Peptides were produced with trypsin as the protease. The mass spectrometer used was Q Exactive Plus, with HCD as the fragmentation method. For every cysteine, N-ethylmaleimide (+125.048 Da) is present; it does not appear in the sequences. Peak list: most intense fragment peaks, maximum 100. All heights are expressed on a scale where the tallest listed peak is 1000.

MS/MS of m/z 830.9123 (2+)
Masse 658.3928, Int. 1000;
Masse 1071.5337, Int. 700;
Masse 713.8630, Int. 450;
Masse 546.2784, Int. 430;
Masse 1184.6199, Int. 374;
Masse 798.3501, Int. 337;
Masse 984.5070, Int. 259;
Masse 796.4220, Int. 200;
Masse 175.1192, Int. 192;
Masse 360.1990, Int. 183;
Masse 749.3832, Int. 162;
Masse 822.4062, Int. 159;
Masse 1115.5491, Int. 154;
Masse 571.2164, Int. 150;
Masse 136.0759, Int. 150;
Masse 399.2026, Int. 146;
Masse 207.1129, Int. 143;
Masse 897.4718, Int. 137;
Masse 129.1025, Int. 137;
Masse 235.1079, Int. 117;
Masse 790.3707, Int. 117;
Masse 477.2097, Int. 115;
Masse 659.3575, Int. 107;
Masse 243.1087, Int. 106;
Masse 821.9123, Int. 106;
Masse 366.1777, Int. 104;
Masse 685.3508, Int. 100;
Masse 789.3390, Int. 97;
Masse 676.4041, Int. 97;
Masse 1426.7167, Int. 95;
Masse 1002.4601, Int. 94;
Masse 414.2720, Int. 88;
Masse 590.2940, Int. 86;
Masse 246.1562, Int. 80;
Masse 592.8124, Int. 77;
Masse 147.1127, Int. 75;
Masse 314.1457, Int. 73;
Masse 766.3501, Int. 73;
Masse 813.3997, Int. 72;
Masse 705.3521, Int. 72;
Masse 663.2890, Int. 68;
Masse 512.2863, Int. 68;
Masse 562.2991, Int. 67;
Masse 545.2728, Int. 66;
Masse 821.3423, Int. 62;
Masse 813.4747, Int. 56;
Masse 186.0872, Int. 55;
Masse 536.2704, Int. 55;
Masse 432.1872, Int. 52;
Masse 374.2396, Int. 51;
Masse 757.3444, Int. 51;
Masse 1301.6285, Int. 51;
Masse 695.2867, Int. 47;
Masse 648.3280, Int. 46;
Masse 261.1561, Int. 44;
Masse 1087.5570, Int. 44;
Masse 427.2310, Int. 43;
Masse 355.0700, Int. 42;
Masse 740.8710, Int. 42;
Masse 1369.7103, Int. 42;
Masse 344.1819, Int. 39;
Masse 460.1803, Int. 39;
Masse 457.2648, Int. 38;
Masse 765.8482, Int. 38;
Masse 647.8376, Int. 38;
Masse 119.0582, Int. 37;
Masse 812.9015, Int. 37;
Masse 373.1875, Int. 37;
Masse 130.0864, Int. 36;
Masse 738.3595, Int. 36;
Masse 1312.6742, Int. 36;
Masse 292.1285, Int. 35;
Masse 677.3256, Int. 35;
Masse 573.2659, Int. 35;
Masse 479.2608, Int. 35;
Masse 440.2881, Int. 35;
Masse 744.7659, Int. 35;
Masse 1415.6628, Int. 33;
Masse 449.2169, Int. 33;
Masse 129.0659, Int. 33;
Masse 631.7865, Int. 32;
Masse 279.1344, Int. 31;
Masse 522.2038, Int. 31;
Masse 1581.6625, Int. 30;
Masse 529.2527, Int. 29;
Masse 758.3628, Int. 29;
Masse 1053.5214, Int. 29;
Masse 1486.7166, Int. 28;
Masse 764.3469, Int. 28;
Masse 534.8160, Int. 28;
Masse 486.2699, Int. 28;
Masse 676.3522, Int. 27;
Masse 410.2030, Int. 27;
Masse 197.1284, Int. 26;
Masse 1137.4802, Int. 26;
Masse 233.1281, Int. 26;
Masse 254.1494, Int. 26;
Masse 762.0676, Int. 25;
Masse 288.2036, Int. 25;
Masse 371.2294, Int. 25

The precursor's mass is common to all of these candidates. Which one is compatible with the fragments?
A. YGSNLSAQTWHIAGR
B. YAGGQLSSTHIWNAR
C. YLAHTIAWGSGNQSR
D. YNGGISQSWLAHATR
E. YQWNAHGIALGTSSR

The answer is B.

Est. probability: 99%
Peak assignments: y1 at 175.12, y2 at 246.16, y3 at 360.20, y4 at 546.28, y5 at 659.36, y6 at 796.42, y7 at 897.47, y8 at 984.51, y9 at 1071.53, y9++ at 536.27, y10 at 1184.62, y10++ at 592.81, y11 at 1312.67, y12 at 1369.71, y12++ at 685.35, y13 at 1426.72, y13++ at 713.86, y14++ at 749.38, b2 at 235.11, b3 at 292.13, b5 at 477.21, b6 at 590.29, b7 at 677.33, b10 at 1002.46, b11 at 1115.55, b12 at 1301.63, b13 at 1415.66, b14 at 1486.72, y4-NH3 at 529.25, y9-H2O at 1053.52, y11-H2O++ at 647.84, y11-NH3++ at 648.33, y12-H2O++ at 676.35, y13-NH3++ at 705.35, y14-NH3++ at 740.87, b5-NH3 at 460.18, b6-NH3 at 573.27, a2 at 207.11, a5 at 449.22, a6 at 562.30, a11 at 1087.56, p-H2O++ at 821.91, p-NH3++ at 822.41, AG internal at 129.07, GQ internal at 186.09, GGQ internal at 243.11, AGGQ internal at 314.15, imm(Y) at 136.08